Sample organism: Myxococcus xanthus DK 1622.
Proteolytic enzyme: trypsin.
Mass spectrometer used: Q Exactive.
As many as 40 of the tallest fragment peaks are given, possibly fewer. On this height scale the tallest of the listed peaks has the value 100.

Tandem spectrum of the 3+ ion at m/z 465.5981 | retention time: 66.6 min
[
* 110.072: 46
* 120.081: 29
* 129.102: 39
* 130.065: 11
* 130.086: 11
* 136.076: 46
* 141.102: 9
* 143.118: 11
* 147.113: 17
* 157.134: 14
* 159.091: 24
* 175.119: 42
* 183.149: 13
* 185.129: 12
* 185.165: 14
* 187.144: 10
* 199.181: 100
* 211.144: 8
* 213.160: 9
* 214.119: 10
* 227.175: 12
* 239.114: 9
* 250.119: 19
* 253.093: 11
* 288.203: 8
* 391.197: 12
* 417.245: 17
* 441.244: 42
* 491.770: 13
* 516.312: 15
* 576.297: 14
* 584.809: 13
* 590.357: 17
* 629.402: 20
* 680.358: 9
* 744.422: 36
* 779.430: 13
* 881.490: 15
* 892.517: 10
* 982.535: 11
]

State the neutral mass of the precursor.
From (m/z − 1.00728) × 3 we get 1393.772 Da.

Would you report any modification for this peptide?
Negative.

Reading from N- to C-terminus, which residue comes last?
R, arginine.

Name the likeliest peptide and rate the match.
{"LIWTHDLVLER": 0.99}

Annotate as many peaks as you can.
175.119,y1
417.245,y3
516.312,y4
629.402,y5
744.422,y6
881.490,y7
441.244,y7 2+
982.535,y8
491.770,y8 2+
584.809,y9 2+
227.175,b2
576.297,y9-NH3 2+
199.181,a2
185.165,LV-CO internal
213.160,LV internal
239.114,TH internal
253.093,HD internal
110.072,immonium H
159.091,immonium W

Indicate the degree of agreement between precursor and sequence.
From the calculated m/z, 465.5979, an error of +0.5 ppm follows.

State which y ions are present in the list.
y1, y3, y4, y5, y6, y7, y8 and y9.

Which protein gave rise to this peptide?
Novel STAND NTPase 3 domain-containing protein (MXAN_1907, Q1DB21), residues 1191 to 1201.

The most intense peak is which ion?
Ion a2 is the peak at m/z 199.181: the first 2 residues (LI), charge 1+, minus CO.